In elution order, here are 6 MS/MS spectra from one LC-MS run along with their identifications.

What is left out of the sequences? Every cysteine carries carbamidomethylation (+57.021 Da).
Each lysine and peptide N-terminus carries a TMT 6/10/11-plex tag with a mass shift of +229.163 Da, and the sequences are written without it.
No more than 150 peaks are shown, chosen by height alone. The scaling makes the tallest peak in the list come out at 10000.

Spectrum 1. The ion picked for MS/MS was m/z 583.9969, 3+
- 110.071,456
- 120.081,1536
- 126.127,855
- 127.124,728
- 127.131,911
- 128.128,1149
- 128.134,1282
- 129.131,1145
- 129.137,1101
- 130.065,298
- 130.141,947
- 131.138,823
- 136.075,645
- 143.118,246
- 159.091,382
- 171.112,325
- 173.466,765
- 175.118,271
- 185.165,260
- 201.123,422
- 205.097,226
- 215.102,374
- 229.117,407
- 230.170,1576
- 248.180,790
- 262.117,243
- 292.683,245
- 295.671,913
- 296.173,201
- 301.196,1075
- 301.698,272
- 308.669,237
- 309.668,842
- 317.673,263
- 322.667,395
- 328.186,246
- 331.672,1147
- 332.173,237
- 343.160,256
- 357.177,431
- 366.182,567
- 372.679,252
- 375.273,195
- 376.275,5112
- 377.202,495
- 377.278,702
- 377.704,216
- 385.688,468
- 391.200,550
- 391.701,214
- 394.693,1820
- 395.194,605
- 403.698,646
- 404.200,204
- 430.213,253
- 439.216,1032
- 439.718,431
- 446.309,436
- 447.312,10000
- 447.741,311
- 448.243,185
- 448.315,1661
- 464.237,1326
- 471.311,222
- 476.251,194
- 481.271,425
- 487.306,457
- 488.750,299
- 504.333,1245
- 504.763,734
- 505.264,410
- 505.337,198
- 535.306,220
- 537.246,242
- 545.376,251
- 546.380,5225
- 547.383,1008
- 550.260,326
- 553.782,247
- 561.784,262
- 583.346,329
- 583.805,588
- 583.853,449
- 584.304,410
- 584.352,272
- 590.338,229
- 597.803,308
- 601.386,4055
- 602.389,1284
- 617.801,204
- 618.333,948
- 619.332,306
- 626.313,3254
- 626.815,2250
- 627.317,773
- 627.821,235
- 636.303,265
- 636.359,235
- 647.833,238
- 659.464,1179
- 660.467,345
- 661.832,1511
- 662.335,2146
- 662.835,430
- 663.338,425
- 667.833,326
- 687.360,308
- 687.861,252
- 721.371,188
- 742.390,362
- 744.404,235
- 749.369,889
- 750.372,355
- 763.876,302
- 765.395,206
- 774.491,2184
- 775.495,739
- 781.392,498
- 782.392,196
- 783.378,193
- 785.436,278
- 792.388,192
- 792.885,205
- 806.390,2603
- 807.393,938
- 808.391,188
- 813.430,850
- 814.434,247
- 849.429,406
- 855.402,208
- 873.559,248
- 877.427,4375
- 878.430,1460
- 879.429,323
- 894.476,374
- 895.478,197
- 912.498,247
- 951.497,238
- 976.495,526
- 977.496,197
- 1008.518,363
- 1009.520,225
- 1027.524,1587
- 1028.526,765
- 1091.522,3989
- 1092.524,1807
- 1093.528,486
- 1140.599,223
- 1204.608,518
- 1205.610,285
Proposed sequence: SM(+15.99)PTSGAVDLVAK
How sure: almost certain, 98%
Bond coverage: 10 of 12 | Organism: Chaetomium thermophilum | Neutral mass: 1748.969 Da
Labelled peaks: 126.13 reporter | 127.12 reporter | 127.13 reporter | 128.13 reporter | 128.13 reporter | 129.13 reporter | 129.14 reporter | 130.14 reporter | 131.14 reporter | 143.12 AV-CO internal | 171.11 AV internal | 201.12 DL-CO internal | 215.10 VD internal | 229.12 DL internal | 230.17 whole tag | 328.19 VDL internal | 343.16 PTSG internal | 376.28 y1 | 377.28 y1 iso1 | 447.31 y2 | 448.32 y2 iso1 | 464.24 b2 | 546.38 y3 | 547.38 y3 iso1 | 659.46 y4 | 660.47 y4 iso1 | 662.34 b4 | 663.34 b4 iso1 | 721.37 a5 | 742.39 b6-CH4SO | 749.37 b5 | 750.37 b5 iso1 | 774.49 y5 | 775.50 y5 iso1 | 806.39 b6 | 807.39 b6 iso1 | 808.39 b6 iso2 | 813.43 b7-CH4SO | 814.43 b7-CH4SO iso1 | 849.43 a7 | 873.56 y6 | 877.43 b7 | 878.43 b7 iso1 | 879.43 b7 iso2 | 912.50 b8-CH4SO | 976.50 b8 | 977.50 b8 iso1 | 1027.52 b9-CH4SO | 1028.53 b9-CH4SO iso1 | 1091.52 b9 | 1092.52 b9 iso1 | 1093.53 b9 iso2 | 1204.61 b10 | 1205.61 b10 iso1

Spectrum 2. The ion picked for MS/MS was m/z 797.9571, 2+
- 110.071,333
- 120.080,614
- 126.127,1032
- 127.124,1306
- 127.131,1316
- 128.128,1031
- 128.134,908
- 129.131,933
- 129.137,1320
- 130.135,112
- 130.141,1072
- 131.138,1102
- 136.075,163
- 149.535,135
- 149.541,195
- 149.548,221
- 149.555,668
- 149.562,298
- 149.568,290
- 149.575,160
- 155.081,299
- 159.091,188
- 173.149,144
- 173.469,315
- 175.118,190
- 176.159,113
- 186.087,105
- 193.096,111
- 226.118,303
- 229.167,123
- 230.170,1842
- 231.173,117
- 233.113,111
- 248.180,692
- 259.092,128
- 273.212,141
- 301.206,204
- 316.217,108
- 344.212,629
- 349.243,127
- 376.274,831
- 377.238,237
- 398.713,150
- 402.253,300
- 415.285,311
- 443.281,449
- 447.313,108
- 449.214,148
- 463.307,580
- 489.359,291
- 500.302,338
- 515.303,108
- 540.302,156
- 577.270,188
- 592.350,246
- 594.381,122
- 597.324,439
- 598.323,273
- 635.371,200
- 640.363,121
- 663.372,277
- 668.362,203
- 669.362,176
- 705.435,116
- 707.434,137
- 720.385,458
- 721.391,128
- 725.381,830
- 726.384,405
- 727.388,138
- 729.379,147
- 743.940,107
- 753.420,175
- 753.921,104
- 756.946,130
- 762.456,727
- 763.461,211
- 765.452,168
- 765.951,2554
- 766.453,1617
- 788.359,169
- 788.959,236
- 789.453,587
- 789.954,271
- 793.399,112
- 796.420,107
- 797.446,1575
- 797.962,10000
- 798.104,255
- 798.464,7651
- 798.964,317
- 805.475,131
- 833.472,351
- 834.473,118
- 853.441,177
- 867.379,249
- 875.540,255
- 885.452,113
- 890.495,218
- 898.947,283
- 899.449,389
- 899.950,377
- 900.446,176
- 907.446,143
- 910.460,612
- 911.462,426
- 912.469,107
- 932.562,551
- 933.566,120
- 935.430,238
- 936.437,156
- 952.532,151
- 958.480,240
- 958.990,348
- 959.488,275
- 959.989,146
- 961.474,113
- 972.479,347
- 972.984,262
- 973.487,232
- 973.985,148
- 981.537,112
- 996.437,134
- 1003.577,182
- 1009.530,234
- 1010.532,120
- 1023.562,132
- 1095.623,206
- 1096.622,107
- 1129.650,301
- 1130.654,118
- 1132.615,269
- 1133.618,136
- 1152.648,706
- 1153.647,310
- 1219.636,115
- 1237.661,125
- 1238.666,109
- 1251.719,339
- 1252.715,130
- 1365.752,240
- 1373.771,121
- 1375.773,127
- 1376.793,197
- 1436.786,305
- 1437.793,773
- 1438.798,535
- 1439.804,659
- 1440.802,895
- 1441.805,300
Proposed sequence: NVGYGIGLESK
How sure: highly likely, 90%
Bond coverage: 10 of 10 | Organism: Chaetomium thermophilum | Neutral mass: 1593.900 Da
Labelled peaks: 126.13 reporter | 127.12 reporter | 127.13 reporter | 128.13 reporter | 128.13 reporter | 129.13 reporter | 129.14 reporter | 130.14 reporter | 130.14 reporter | 131.14 reporter | 136.08 immonium Y | 230.17 whole tag | 231.17 whole tag iso1 | 316.22 a1 | 344.21 b1 | 376.27 y1 | 415.29 a2 | 443.28 b2 | 463.31 y2 | 500.30 b3 | 592.35 y3 | 635.37 a4 | 663.37 b4 | 705.44 y4 | 720.39 b5 | 721.39 b5 iso1 | 762.46 y5 | 763.46 y5 iso1 | 788.96 prec-H2O++ | 789.45 prec-NH3++ | 789.95 prec-NH3++ iso1 | 797.96 prec++ | 798.46 prec++ iso1 | 798.96 prec++ iso2 | 805.48 a6 | 833.47 b6 | 834.47 b6 iso1 | 875.54 y6 | 890.50 b7 | 932.56 y7 | 933.57 y7 iso1 | 1003.58 b8 | 1095.62 y8 | 1096.62 y8 iso1 | 1132.62 b9 | 1133.62 b9 iso1 | 1152.65 y9 | 1153.65 y9 iso1 | 1251.72 y10 | 1252.72 y10 iso1

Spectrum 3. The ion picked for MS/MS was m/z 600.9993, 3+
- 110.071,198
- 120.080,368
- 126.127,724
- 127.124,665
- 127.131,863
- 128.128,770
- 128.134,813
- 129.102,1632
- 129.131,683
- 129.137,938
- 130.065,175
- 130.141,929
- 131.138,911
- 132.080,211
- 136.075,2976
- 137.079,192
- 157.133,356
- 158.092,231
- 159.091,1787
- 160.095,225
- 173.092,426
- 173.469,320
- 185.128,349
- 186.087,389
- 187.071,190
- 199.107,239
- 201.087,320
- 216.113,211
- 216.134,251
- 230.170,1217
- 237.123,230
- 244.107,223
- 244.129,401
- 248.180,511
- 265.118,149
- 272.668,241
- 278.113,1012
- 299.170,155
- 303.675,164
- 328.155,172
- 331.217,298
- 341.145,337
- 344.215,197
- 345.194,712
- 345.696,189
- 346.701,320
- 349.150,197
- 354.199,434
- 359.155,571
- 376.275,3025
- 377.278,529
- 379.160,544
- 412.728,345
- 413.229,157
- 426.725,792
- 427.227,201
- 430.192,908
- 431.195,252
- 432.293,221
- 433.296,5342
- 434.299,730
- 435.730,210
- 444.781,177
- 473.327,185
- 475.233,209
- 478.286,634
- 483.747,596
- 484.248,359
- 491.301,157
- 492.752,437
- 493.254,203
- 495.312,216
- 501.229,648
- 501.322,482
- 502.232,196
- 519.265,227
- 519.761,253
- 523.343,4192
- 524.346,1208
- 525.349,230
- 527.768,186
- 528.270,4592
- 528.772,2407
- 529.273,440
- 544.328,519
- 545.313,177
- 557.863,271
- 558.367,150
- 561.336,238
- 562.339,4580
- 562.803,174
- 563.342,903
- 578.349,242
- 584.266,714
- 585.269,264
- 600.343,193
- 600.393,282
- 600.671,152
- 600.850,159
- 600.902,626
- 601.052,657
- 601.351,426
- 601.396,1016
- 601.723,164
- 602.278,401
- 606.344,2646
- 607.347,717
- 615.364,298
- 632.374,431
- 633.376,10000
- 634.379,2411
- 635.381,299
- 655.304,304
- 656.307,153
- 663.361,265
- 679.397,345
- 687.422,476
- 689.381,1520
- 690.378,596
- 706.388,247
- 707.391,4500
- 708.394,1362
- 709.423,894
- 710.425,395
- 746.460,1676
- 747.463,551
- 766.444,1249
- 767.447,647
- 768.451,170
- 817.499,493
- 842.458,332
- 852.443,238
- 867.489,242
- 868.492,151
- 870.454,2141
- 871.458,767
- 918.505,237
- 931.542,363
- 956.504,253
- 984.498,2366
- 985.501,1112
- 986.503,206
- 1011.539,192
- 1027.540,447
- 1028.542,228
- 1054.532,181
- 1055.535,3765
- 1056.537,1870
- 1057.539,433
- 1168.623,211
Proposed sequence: TFQTYNAIAEGK
How sure: almost certain, 99%
Bond coverage: 11 of 11 | Organism: Chaetomium thermophilum | Neutral mass: 1799.976 Da
Labelled peaks: 120.08 immonium F | 126.13 reporter | 127.12 reporter | 127.13 reporter | 128.13 reporter | 128.13 reporter | 129.13 reporter | 129.14 reporter | 130.14 reporter | 131.14 reporter | 136.08 immonium Y | 137.08 immonium Y iso1 | 157.13 AI-CO internal | 158.09 NA-CO internal | 173.09 AE-CO internal | 185.13 AI internal | 186.09 NA internal | 187.07 EG internal | 201.09 AE internal | 230.17 whole tag | 237.12 TY-CO internal | 265.12 TY internal | 272.67 y3-H2O++ | 278.11 YN internal | 299.17 NAI internal | 331.22 b1 | 349.15 YNA internal | 376.28 y1 | 377.28 y1 iso1 | 379.16 TYN internal | 433.30 y2 | 434.30 y2 iso1 | 478.29 b2 | 544.33 y3-H2O | 545.31 y3-NH3 | 562.34 y3 | 563.34 y3 iso1 | 578.35 a3 | 606.34 b3 | 607.35 b3 iso1 | 615.36 y4-H2O | 633.38 y4 | 634.38 y4 iso1 | 635.38 y4 iso2 | 679.40 a4 | 689.38 b4-H2O | 690.38 b4-H2O iso1 | 707.39 b4 | 708.39 b4 iso1 | 746.46 y5 | 747.46 y5 iso1 | 817.50 y6 | 842.46 a5 | 852.44 b5-H2O | 870.45 b5 | 871.46 b5 iso1 | 931.54 y7 | 956.50 a6 | 984.50 b6 | 985.50 b6 iso1 | 986.50 b6 iso2 | 1027.54 a7 | 1028.54 a7 iso1 | 1055.54 b7 | 1056.54 b7 iso1 | 1057.54 b7 iso2 | 1168.62 b8

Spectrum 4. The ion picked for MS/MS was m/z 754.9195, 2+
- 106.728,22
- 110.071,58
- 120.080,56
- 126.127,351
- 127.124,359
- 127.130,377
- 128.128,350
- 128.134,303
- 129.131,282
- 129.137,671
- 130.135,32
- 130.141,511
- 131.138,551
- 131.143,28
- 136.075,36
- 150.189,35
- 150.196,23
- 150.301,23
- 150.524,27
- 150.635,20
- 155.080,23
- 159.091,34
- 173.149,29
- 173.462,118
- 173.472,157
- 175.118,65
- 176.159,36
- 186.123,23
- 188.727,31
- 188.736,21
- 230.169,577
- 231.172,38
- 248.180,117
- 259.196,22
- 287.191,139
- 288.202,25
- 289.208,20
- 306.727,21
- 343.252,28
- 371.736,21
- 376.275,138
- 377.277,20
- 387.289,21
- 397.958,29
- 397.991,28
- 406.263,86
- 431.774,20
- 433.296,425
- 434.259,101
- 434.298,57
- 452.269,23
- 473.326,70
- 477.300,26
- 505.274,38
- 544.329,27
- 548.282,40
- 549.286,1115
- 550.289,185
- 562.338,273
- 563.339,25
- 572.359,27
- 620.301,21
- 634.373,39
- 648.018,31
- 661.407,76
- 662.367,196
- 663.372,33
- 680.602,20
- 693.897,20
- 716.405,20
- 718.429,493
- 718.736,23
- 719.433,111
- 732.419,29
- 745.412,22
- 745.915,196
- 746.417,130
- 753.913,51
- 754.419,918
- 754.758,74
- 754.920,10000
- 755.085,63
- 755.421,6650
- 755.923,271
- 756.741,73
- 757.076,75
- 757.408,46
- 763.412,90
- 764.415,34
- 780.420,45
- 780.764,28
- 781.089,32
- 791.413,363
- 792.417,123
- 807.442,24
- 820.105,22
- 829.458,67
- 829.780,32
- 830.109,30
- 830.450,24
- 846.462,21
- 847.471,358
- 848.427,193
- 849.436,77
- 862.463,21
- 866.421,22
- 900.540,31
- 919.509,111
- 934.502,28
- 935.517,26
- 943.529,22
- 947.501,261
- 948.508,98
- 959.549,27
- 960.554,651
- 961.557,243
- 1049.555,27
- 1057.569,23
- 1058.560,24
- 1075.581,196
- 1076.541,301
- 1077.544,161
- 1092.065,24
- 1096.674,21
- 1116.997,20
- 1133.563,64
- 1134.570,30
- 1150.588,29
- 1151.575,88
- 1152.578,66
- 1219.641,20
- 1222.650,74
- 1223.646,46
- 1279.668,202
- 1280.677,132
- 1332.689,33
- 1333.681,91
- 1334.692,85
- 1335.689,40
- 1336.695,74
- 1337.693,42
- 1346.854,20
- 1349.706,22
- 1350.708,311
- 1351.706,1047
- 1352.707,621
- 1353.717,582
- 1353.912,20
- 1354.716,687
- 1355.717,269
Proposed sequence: GFDIEGVEGK
How sure: almost certain, 99%
Bond coverage: 9 of 9 | Organism: Chaetomium thermophilum | Neutral mass: 1507.824 Da
Labelled peaks: 120.08 immonium F | 126.13 reporter | 127.12 reporter | 127.13 reporter | 128.13 reporter | 128.13 reporter | 129.13 reporter | 129.14 reporter | 130.14 reporter | 130.14 reporter | 131.14 reporter | 131.14 reporter | 230.17 whole tag | 231.17 whole tag iso1 | 259.20 a1 | 287.19 b1 | 376.28 y1 | 377.28 y1 iso1 | 406.26 a2 | 433.30 y2 | 434.26 b2 | 434.30 y2 iso1 | 544.33 y3-H2O | 549.29 b3 | 550.29 b3 iso1 | 562.34 y3 | 563.34 y3 iso1 | 634.37 a4 | 661.41 y4 | 662.37 b4 | 663.37 b4 iso1 | 718.43 y5 | 719.43 y5 iso1 | 745.92 prec-H2O++ | 746.42 prec-H2O++ iso1 | 754.92 prec++ | 755.42 prec++ iso1 | 755.92 prec++ iso2 | 763.41 a5 | 764.42 a5 iso1 | 791.41 b5 | 792.42 b5 iso1 | 829.46 y6-H2O | 830.45 y6-NH3 | 847.47 y6 | 848.43 b6 | 849.44 b6 iso1 | 919.51 a7 | 943.53 y7-NH3 | 947.50 b7 | 948.51 b7 iso1 | 960.55 y7 | 961.56 y7 iso1 | 1057.57 y8-H2O | 1058.56 y8-NH3 | 1075.58 y8 | 1076.54 b8 | 1077.54 b8 iso1 | 1133.56 b9 | 1134.57 b9 iso1 | 1222.65 y9 | 1223.65 y9 iso1

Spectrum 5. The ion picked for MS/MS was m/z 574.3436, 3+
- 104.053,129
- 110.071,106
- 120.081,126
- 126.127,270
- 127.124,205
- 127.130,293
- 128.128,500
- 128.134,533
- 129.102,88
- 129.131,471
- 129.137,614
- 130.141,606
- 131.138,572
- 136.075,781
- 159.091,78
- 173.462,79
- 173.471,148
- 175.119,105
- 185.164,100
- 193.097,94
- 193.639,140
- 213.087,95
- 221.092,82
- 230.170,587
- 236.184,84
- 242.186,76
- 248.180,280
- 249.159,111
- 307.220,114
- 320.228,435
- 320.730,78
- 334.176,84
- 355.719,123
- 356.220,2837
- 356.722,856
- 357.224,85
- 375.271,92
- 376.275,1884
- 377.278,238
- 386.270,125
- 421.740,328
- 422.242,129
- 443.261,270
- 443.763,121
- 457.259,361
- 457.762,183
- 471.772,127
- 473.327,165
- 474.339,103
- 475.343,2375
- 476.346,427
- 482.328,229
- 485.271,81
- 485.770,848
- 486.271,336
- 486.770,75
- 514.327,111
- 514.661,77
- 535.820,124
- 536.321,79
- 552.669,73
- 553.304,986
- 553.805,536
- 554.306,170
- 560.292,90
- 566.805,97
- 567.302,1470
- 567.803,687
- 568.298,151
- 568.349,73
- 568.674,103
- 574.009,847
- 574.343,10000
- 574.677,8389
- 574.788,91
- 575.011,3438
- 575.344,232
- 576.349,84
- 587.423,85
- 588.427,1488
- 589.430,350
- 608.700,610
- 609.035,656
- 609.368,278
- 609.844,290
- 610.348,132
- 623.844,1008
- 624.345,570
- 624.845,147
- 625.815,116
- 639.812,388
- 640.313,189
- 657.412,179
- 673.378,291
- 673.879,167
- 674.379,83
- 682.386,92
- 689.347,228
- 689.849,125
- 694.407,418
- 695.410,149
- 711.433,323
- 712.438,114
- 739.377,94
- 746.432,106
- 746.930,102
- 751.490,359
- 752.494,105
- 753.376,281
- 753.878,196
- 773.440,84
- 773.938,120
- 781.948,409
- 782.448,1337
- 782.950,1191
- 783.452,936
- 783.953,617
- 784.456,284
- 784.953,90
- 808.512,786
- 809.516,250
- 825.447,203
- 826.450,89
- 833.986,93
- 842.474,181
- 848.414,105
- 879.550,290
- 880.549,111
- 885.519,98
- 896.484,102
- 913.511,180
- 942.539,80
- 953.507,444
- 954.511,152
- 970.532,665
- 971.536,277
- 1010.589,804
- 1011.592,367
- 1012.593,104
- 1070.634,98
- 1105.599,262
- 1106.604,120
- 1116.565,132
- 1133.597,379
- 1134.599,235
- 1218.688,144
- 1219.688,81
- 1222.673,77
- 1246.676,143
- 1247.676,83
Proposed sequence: RIPDMAGYLVK
How sure: almost certain, 99%
Bond coverage: 9 of 10 | Organism: Chaetomium thermophilum | Neutral mass: 1720.009 Da
Labelled peaks: 104.05 immonium M | 126.13 reporter | 127.12 reporter | 127.13 reporter | 128.13 reporter | 128.13 reporter | 129.13 reporter | 129.14 reporter | 130.14 reporter | 131.14 reporter | 136.08 immonium Y | 193.10 GY-CO internal | 193.64 b1++ | 213.09 PD internal | 221.09 GY internal | 230.17 whole tag | 334.18 GYL internal | 356.22 b4++ | 356.72 b4++ iso1 | 357.22 b4++ iso2 | 376.28 y1 | 377.28 y1 iso1 | 386.27 b1 | 421.74 b5++ | 422.24 b5++ iso1 | 457.26 b6++ | 457.76 b6++ iso1 | 475.34 y2 | 476.35 y2 iso1 | 482.33 b2-NH3 | 485.77 b7++ | 486.27 b7++ iso1 | 486.77 b7++ iso2 | 567.30 b8++ | 567.80 b8++ iso1 | 574.34 prec+++ | 574.68 prec+++ iso1 | 575.01 prec+++ iso2 | 575.34 prec+++ iso3 | 588.43 y3 | 589.43 y3 iso1 | 623.84 b9++ | 624.35 b9++ iso1 | 624.85 b9++ iso2 | 673.38 b10++ | 673.88 b10++ iso1 | 674.38 b10++ iso2 | 694.41 b4-NH3 | 695.41 b4-NH3 iso1 | 711.43 b4 | 712.44 b4 iso1 | 751.49 y4 | 752.49 y4 iso1 | 808.51 y5 | 809.52 y5 iso1 | 825.45 b5-NH3 | 826.45 b5-NH3 iso1 | 842.47 b5 | 879.55 y6 | 880.55 y6 iso1 | 885.52 a6 | 896.48 b6-NH3 | 913.51 b6 | 942.54 a7 | 953.51 b7-NH3 | 954.51 b7-NH3 iso1 | 970.53 b7 | 971.54 b7 iso1 | 1010.59 y7 | 1011.59 y7 iso1 | 1012.59 y7 iso2 | 1105.60 a8 | 1106.60 a8 iso1 | 1116.57 b8-NH3 | 1133.60 b8 | 1134.60 b8 iso1 | 1218.69 a9 | 1219.69 a9 iso1 | 1222.67 y9 | 1246.68 b9 | 1247.68 b9 iso1

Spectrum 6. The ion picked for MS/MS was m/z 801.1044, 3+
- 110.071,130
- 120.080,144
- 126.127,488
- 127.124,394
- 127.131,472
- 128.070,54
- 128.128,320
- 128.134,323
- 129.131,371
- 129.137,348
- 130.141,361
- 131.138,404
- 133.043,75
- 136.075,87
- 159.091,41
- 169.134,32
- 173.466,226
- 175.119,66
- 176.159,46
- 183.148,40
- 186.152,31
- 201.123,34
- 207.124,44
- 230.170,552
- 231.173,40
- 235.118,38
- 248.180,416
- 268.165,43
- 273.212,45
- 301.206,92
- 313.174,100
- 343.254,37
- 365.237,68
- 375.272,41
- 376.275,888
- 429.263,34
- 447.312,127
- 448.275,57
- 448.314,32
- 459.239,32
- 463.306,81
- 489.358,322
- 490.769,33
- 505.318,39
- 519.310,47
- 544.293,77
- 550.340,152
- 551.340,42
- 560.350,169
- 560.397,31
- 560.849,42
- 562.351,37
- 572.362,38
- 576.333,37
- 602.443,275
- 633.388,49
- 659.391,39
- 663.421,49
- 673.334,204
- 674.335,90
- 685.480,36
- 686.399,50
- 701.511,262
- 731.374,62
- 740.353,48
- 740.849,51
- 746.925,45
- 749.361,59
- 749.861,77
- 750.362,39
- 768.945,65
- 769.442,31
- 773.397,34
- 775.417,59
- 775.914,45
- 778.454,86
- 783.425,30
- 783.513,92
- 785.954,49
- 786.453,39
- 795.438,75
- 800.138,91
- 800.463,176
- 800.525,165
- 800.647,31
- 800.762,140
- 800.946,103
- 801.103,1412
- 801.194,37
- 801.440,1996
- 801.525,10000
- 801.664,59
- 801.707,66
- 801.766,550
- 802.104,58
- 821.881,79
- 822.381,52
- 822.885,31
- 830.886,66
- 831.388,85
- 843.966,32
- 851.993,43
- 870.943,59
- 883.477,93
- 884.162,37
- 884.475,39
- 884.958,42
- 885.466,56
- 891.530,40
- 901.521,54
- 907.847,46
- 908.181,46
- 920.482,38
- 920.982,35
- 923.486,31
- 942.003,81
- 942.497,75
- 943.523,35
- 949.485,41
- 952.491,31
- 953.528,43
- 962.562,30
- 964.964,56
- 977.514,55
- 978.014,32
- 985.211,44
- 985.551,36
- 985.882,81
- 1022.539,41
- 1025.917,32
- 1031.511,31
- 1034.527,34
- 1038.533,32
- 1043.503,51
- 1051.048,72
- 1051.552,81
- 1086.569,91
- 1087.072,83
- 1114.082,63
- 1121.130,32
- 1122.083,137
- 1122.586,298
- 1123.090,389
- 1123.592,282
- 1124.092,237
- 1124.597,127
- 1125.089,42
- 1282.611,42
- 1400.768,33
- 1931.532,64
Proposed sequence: AFAGYLGEEDKEAWK
How sure: almost certain, 99%
Bond coverage: 10 of 14 | Organism: Chaetomium thermophilum | Neutral mass: 2400.291 Da
Labelled peaks: 120.08 immonium F | 126.13 reporter | 127.12 reporter | 127.13 reporter | 128.13 reporter | 128.13 reporter | 129.13 reporter | 129.14 reporter | 130.14 reporter | 131.14 reporter | 136.08 immonium Y | 159.09 immonium W | 230.17 whole tag | 231.17 whole tag iso1 | 273.21 a1 | 301.21 b1 | 376.28 y1 | 448.28 b2 | 519.31 b3 | 560.35 y5++ | 560.85 y5++ iso1 | 562.35 y2 | 576.33 b4 | 633.39 y3 | 731.37 EEDK internal | 775.42 y9++ | 775.91 y9++ iso1 | 795.44 prec-NH3+++ | 801.10 prec+++ | 801.44 prec+++ iso1 | 884.96 b12++ | 885.47 b12++ iso1 | 920.48 b13++ | 920.98 b13++ iso1 | 942.00 y12++ | 942.50 y12++ iso1 | 977.51 y13++ | 978.01 y13++ iso1 | 1038.53 b8 | 1051.05 y14++ | 1051.55 y14++ iso1 | 1282.61 b10

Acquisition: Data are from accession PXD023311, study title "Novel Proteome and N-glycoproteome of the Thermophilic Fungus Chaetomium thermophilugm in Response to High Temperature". organism=Thermochaetoides thermophila. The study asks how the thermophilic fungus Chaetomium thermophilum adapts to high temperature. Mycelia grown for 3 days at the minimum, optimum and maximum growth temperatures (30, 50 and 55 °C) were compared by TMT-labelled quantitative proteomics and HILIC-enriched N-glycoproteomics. Experimental condition: strain: CGMCC 3.17990; material: mycelium; medium: CCM medium; time: 3 days growth; temperature: 30, 50 and 55 °C mixed in one TMT set; fraction: 9. enzyme=trypsin. Instrument: Q Exactive Plus, HCD.